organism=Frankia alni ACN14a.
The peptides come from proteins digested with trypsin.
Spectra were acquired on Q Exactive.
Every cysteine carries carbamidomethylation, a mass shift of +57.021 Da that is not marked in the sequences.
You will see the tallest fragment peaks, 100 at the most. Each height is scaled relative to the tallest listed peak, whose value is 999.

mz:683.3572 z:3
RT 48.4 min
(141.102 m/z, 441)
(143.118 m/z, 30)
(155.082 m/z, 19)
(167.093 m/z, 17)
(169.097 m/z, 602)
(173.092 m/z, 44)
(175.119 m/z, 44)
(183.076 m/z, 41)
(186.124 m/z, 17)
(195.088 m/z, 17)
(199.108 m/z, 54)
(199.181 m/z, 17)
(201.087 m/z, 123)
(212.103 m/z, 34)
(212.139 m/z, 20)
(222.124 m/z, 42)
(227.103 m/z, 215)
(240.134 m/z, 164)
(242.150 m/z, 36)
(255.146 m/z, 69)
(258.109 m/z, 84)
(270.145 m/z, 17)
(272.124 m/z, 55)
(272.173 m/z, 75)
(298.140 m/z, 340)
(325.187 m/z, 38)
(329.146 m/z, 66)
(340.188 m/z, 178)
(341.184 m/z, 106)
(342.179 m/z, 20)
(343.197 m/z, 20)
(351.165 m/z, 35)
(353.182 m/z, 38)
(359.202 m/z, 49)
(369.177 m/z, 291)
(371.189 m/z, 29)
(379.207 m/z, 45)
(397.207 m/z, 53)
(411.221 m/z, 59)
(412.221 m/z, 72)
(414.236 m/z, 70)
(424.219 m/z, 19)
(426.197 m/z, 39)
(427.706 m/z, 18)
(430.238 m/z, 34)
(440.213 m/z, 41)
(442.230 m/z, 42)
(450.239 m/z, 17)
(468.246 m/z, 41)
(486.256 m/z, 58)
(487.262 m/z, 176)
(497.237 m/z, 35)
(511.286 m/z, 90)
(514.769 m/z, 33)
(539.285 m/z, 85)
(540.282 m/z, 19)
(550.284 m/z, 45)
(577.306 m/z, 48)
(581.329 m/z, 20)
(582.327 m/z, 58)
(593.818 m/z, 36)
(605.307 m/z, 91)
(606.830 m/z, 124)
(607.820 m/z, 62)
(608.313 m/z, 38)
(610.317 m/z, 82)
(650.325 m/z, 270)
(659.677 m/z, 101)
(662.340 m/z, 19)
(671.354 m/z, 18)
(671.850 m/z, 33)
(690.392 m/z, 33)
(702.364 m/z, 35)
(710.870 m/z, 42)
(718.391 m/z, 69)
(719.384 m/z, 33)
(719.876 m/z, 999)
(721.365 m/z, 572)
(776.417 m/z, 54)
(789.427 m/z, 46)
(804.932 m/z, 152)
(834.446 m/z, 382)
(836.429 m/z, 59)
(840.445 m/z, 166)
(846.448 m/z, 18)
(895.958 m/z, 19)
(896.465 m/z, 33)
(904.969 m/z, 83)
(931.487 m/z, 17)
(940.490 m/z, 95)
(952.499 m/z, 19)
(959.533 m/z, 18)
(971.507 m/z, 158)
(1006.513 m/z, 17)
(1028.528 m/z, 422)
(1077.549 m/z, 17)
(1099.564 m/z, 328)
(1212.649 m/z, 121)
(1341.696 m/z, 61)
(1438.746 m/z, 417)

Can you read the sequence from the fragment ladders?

The precursor is at m/z 683.3572, its charge is 3+, and its neutral mass is 2047.050 Da.

Here is the y series, read from the C-terminus and starting from water plus a proton (19.018):
y1 175.119: +156.101 = R
y2 272.173: +97.054 = P
y3 359.202: +87.029 = S
y4 430.238: +71.036 = A
y5 487.262: +57.024 = G
y6 650.325: +163.063 = Y
y7 721.365: +71.040 = A
y8 834.446: +113.081 = L/I
y9 971.507: +137.061 = H
y10 1028.528: +57.021 = G
y11 1099.564: +71.036 = A
y12 1212.649: +113.085 = L/I
y13 1341.696: +129.047 = E
y14 1438.746: +97.050 = P
From: last y ion; to: whole peptide (MH+); difference: 609.31 = an unread stretch

b series read N-terminus first; origin at a proton (1.007):
b2 169.097: +168.090 = tentatively A + P, order unknown
b3 240.134: +71.037 = A
b4 369.177: +129.043 = E
b5 440.213: +71.036 = A
b6 497.237: +57.024 = G
b7 610.317: +113.080 = L/I
b ion 1077.549: +467.232 = an unread stretch

Putting the steps together: <gap 168.090>AEAGLPELAGHLAYGASPR. This is not a full sequence. L = Leu or Ile.

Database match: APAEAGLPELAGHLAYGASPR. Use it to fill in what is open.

168.090: AP, 168.090 by calculation
Whole peptide: calculated 2047.049 Da, measured 2047.050.

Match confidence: 99%
Ion assignments: 175.119 y1, 272.173 y2, 359.202 y3, 430.238 y4, 487.262 y5, 650.325 y6, 721.365 y7, 834.446 y8, 971.507 y9, 486.256 y9++, 1028.528 y10, 514.769 y10++, 1099.564 y11, 550.284 y11++, 1212.649 y12, 606.830 y12++, 1341.696 y13, 671.354 y13++, 1438.746 y14, 719.876 y14++, 776.417 y15++, 804.932 y16++, 840.445 y17++, 904.969 y18++, 940.490 y19++, 659.677 y20+++, 169.097 b2, 240.134 b3, 369.177 b4, 440.213 b5, 497.237 b6, 610.317 b7, 1077.549 b12, 607.820 b13++, 255.146 y2-NH3, 342.179 y3-NH3, 662.340 y13-H2O++, 710.870 y14-H2O++, 895.958 y18-H2O++, 896.465 y18-NH3++, 222.124 b3-H2O, 351.165 b4-H2O, 931.487 b10-H2O, 141.102 a2, 212.139 a3, 341.184 a4, 412.221 a5, 582.327 a7, 167.093 int(GH-CO), 173.092 int(AE-CO), 183.076 int(AE-H2O), 195.088 int(GH), 199.108 int(PE-CO), 201.087 int(AE), 227.103 int(PE), 242.150 int(AGL), 258.109 int(EAG), 272.124 int(AEA), 298.140 int(PAE), 329.146 int(AEAG), 340.188 int(LPE), 379.207 int(LAGH), 397.207 int(GLPE), 411.221 int(PELA), 426.197 int(PAEAG), 468.246 int(PELAG), 539.285 int(PAEAGL), 605.307 int(PELAGH)